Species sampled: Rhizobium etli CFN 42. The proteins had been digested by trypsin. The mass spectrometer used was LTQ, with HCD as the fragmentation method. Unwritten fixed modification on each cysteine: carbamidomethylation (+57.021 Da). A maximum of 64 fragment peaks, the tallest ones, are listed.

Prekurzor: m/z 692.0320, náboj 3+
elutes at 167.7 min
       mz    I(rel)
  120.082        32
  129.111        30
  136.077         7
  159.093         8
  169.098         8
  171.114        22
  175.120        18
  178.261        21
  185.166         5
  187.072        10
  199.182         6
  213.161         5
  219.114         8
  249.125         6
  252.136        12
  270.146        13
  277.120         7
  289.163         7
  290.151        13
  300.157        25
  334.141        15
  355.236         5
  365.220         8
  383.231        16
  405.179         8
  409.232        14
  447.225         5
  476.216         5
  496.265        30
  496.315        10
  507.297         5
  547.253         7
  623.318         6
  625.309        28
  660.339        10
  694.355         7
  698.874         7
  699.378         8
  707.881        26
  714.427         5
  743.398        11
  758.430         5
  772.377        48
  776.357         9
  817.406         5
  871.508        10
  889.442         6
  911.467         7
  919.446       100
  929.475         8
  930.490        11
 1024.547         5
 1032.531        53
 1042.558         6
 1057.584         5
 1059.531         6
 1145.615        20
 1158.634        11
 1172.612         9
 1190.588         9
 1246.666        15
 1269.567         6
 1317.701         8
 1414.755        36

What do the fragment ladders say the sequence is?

The uncharged mass of the precursor at m/z 692.0320 (3+) is 2073.074 Da.

Starting from water plus a proton (19.018), the y series reads from the C-terminus:
y1 175.120: +156.102 = R
y3 409.232: +234.112 = possibly A + Y, or F + S, or H + P
y4 496.265: +87.033 = S
y5 625.309: +129.044 = E
y6 772.377: +147.068 = F
y7 919.446: +147.069 = F
y8 1032.531: +113.085 = L/I
y9 1145.615: +113.084 = L/I
y10 1246.666: +101.051 = T
y11 1317.701: +71.035 = A
y12 1414.755: +97.054 = P
Delta mass, final y ion to intact peptide (MH+): 659.33 = a gap that this step does not resolve

The b series is read from the N-terminus and starts from a proton (1.007):
b2 171.114: +170.107 = possibly A + V, or G + L/I
b3 300.157: +129.043 = E
b4 447.225: +147.068 = F
b 660.339: +213.114 = possibly G + R, or N + V
b 929.475: +269.136 = a gap that this step does not resolve
b 1042.558: +113.083 = L/I

Together the steps give [gap 170.107]EF[gap 213.114]PATLLFFES[gap 234.112]R, with each open stretch written as its mass. L = Leu or Ile.

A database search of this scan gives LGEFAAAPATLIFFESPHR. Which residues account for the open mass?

The gap of 170.107 is LG, calculated 170.106.
The gap of 213.114 is AAA, calculated 213.111.
The gap of 234.112 is PH, calculated 234.112.
Peptide mass: 2073.068 Da (calculated).

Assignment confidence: 99%
Peak identities: {"120.082": "F immonium", "169.098": "int AP", "171.114": "b2", "175.120": "y1", "187.072": "int GE", "219.114": "int FA", "249.125": "int EF-CO", "252.136": "int PAT-H2O", "270.146": "int PAT", "277.120": "int EF", "290.151": "int FAA", "300.157": "b3", "334.141": "int GEF", "383.231": "int PATL", "405.179": "int GEFA", "409.232": "y3", "447.225": "b4", "496.265": "y4", "496.315": "int PATLI", "625.309": "y5", "660.339": "b7", "698.874": "y12-H2O++", "699.378": "y12-H2O++ isotope", "707.881": "y12++", "743.398": "y13++", "772.377": "y6", "911.467": "b10-H2O", "919.446": "y7", "929.475": "b10", "1024.547": "b11-H2O", "1032.531": "y8", "1042.558": "b11", "1145.615": "y9", "1246.666": "y10", "1317.701": "y11", "1414.755": "y12"}